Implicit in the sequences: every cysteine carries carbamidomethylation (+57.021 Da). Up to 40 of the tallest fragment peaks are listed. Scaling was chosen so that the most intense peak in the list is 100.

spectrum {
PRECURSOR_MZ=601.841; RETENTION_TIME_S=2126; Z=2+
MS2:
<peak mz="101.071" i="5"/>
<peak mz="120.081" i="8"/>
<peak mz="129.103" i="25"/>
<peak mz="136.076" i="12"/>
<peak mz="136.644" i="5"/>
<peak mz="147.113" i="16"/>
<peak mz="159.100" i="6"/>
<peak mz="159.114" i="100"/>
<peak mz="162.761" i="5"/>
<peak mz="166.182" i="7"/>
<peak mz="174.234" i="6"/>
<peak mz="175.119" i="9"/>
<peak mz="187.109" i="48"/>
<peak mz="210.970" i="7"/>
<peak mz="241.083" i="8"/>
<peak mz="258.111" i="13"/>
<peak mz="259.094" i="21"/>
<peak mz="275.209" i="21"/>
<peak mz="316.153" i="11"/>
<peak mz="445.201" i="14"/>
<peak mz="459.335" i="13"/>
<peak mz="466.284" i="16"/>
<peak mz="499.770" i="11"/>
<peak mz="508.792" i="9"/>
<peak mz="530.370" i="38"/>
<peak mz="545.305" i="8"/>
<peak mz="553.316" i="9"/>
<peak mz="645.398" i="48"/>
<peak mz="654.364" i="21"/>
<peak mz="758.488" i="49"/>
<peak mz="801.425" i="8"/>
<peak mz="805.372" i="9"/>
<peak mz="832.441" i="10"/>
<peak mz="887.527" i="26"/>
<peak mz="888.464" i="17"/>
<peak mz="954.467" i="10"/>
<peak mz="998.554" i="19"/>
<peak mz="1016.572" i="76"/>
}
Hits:
* SVEELN[Deamidated]AAIKK (0.99)
Modifications: deamidation on N6
Chemical formula: C52H91N13O19
Calculated mass: 1201.6554 Da
Backbone bonds with an ion: 8 of 10
Observed mass: 1201.667 Da
Stretches of unproven order: S1-V2, A8-I9
Annotated peaks:
a2: 159.114
y9: 1016.572
y7: 758.488
b2: 187.109
y6: 645.398
y5: 530.370
y8: 887.527
y1-18: 129.103
int. EE: 259.094
y2: 275.209
y9-18: 998.554
y1: 147.113
b4: 445.201
y4: 459.335
int. N[Deamidated]AA: 258.111
b3: 316.153
y9^2: 508.792
int. EE-18: 241.083

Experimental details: Cleaved with trypsin. The fragmentation method was HCD, and the measurements were made on Orbitrap Fusion Lumos.